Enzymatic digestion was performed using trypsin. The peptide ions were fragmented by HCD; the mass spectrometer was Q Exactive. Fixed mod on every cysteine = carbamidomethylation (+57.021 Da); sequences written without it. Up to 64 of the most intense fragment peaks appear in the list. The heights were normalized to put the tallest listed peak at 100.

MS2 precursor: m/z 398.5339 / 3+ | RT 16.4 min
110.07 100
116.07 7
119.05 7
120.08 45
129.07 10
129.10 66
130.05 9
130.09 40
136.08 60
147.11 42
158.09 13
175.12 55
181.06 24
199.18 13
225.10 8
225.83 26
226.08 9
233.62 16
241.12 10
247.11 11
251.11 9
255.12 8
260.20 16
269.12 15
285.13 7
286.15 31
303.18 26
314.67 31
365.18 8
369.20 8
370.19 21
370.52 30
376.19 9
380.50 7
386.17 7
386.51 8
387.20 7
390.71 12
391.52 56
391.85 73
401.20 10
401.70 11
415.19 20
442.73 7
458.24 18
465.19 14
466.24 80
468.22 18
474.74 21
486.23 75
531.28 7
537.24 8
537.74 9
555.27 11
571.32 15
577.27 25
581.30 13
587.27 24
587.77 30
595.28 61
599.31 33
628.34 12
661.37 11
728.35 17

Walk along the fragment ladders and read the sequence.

A precursor at m/z 398.5339 with charge 3+ means a neutral mass of 1192.580 Da.

y-ion ladder, read starting at the C-terminus, from H2O plus a proton (19.018):
y1 175.12: +156.10 = R
y2 303.18: +128.06 = Q
y3 466.24: +163.06 = Y
y4 595.28: +129.04 = E
Delta mass, final y ion to intact peptide (MH+): 598.31 = a gap that this step does not resolve

b series, N-terminal residue first, counted from a proton (1.007):
b? 415.19: +414.18 = a gap that this step does not resolve
b? 486.23: +71.04 = A
b? 599.31: +113.08 = L/I
b? 728.35: +129.04 = E
Step from the last b ion to MH+ less water: 447.23 = a gap that this step does not resolve

The steps fix (414.18 Da)ALEYQR, where a mass stands for residues that they leave open. Any L could be I.

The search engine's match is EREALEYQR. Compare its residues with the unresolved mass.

414.18 Da is ERE, whose residues add up to 414.186.
Its calculated mass is 1192.584 Da, and the precursor gives 1192.580.

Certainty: 99%
Explained peaks: 175.12 = y1+; 303.18 = y2+; 466.24 = y3+; 233.62 = y3++; 595.28 = y4+; 415.19 = b3+; 486.23 = b4+; 599.31 = b5+; 728.35 = b6+; 158.09 = y1-NH3+; 577.27 = y4-H2O+; 269.12 = b2-NH3+; 468.22 = b4-H2O+; 581.30 = b5-H2O+; 387.20 = a3+; 571.32 = a5+; 136.08 = imm(Y)